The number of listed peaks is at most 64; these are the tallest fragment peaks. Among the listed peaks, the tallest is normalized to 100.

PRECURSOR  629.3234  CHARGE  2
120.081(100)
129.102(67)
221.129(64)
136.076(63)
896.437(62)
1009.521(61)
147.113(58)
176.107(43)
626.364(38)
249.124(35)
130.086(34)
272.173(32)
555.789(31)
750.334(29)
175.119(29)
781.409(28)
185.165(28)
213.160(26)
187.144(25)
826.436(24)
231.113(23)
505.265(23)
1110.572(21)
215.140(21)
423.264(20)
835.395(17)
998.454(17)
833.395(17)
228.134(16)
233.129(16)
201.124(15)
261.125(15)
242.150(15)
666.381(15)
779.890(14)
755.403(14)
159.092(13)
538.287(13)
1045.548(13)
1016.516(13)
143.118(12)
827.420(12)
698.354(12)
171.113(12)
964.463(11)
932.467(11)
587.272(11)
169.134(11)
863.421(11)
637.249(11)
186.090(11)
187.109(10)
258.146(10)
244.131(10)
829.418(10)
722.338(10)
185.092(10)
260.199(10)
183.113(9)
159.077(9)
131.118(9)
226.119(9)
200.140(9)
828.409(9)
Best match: FTLDDKDYIK - confident
Mods: none | Chemical formula: C58H88N12O19 | Monoisotopic mass: 1256.6289 Da | Explained intensity: 56% | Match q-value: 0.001 | Stretches of unproven order: none
Fragment matches:
147.113  y1
260.199  y2
423.264  y3
538.287  y4
666.381  y5
781.409  y6
896.437  y7
1009.521  y8
505.265  y8++
1110.572  y9
555.789  y9++
249.124  b2
835.395  b7
998.454  b8
129.102  y1-H2O
130.086  y1-NH3
231.113  b2-H2O
221.129  a2
187.144  internal TL-CO
215.140  internal TL
244.131  internal DK
120.081  immonium F
136.076  immonium Y

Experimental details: Proteolytic enzyme: trypsin. Tandem mass spectra were obtained on Orbitrap Fusion Lumos.